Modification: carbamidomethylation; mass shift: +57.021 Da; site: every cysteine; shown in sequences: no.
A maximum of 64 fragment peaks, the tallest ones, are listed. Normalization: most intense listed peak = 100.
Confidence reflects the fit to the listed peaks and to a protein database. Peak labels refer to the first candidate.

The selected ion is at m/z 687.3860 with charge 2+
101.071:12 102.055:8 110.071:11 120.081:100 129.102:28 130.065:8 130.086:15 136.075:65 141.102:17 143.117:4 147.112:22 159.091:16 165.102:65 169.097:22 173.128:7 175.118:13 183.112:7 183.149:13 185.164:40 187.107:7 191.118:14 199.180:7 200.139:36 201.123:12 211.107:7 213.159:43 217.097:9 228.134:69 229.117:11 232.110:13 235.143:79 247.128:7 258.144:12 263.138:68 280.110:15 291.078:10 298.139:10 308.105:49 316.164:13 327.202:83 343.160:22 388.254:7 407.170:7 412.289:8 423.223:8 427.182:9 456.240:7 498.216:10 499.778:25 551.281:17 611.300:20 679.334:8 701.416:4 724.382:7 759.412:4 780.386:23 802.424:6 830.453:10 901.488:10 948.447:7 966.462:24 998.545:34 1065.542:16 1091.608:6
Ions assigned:
147.112	y1 +K
388.254	y3 +LQ
701.416	y6 +EAL
830.453	y7 +E
901.488	y8 +A
998.545	y9 +P
499.778	y9++
263.138	b2 +YV
129.102	y1-H2O
130.086	y1-NH3
258.144	y2-NH3
235.143	a2
298.139	PAE internal
427.182	PAEE internal
498.216	PAEEA internal
611.300	PAEEAL internal
101.071	immonium Q
102.055	immonium E
136.075	immonium Y
Candidates:
  YVIPAEEALLQK (almost certain, 99%)
Elemental formula: C64H104N14O19
Precursor mass error: -2.0 ppm
Intensity explained: 33%
Cleavages seen: 7 of 11
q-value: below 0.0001
Source protein: GST N-terminal domain-containing protein (PANT1444_LOCUS16821, A0A7S0HRT5)
Residues: 217-228
Organism: Phaeocystis antarctica
Measured neutral mass: 1372.757 Da
Probable second peptide in the scan: FCVWTQGAFEK (2+, m/z 686.82): b2 308.105, b3 407.170, y3 423.223, y5 551.281, y6 679.334, y7 780.386, y8 966.462

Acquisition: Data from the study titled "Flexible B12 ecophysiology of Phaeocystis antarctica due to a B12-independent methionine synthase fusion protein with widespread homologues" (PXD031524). The material is from Phaeocystis antarctica. Tryptic digests of culture proteins; trap and C18 reverse-phase nano-LC (140 min gradient) on a Q Exactive Orbitrap, data-dependent top-10 MS2, label-free. Digestion was done with trypsin. Measurements were performed with Q Exactive as the instrument.